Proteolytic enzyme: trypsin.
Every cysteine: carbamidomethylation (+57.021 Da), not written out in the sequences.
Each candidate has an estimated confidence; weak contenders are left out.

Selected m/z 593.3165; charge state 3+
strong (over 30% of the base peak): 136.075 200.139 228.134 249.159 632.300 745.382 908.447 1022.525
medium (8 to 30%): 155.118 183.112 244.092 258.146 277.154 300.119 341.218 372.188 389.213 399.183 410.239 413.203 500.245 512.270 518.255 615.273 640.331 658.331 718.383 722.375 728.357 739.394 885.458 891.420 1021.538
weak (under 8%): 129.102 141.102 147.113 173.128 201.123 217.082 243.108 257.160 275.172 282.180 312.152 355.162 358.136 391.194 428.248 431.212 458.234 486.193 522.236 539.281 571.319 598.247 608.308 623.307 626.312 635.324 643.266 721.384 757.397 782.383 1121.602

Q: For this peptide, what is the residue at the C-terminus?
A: Lysine, K.

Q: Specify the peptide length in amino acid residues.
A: Residue count: 15.

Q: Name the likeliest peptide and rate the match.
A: {"NLLSETVLYINENQK": 0.99}

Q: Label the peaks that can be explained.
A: y1 = 147.113; y2 = 275.172; y3 = 389.213; y4 = 518.255; y5 = 632.300; y6 = 745.382; y7 = 908.447; y8 = 1021.538; b2 = 228.134; b3 = 341.218; b4 = 428.248; b6 = 658.331; b7 = 757.397; y1-H2O = 129.102; y2-H2O = 257.160; y2-NH3 = 258.146; y3-NH3 = 372.188; y4-H2O = 500.245; y5-NH3 = 615.273; y6-NH3 = 728.357; y7-NH3 = 891.420; b4-H2O = 410.239; b5-H2O = 539.281; b6-H2O = 640.331; b7-H2O = 739.394; a2 = 200.139; int. LS-CO = 173.128; int. LS-H2O = 183.112; int. LS = 201.123; int. SE = 217.082; int. NQ = 243.108; int. NE = 244.092; int. LY-CO = 249.159; int. LY = 277.154; int. NEN = 358.136; int. YIN = 391.194; int. LSET = 431.212; int. NENQ = 486.193; imm. Y = 136.075

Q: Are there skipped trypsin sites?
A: Missed cleavages: none.

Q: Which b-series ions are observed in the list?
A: b2, b3, b4, b6 and b7.